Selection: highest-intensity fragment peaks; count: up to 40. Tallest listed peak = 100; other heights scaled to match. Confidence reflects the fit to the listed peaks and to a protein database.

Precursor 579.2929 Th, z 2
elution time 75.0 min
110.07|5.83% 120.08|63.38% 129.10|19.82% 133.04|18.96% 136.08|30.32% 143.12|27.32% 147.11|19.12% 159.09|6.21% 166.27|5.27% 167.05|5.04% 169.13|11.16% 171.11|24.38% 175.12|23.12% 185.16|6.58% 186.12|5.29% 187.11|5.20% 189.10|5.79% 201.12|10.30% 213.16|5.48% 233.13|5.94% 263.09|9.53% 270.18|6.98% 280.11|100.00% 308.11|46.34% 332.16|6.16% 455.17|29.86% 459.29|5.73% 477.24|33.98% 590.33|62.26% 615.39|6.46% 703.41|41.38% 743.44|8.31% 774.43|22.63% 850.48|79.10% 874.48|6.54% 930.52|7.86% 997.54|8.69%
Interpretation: C(+57.02)FFILTNSR
Certainty: high
Precursor mass error: +1.2 ppm | Explained intensity: 64% | Bonds covered: 6 of 8 | Source protein: L-threonate dehydrogenase (A0A3Q7FSK2) | Protein's organism: Solanum lycopersicum | Observed mass: 1156.571 Da | Order taken from the database: T6-S8
Interpreted peaks:
ion	m/z
y1	175.12
y4	477.24
y5	590.33
y6	703.41
y7	850.48
y8	997.54
b2	308.11
b3	455.17
a1	133.04
a2	280.11
imm(F)	120.08

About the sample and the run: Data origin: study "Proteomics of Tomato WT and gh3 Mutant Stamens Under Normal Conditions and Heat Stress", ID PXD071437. Taxonomy: Solanum lycopersicum. The sample: strain: Micro-Tom; material: stamens from 10 mm floral buds. The proteins had been digested by trypsin. Note that the instrument was Q Exactive.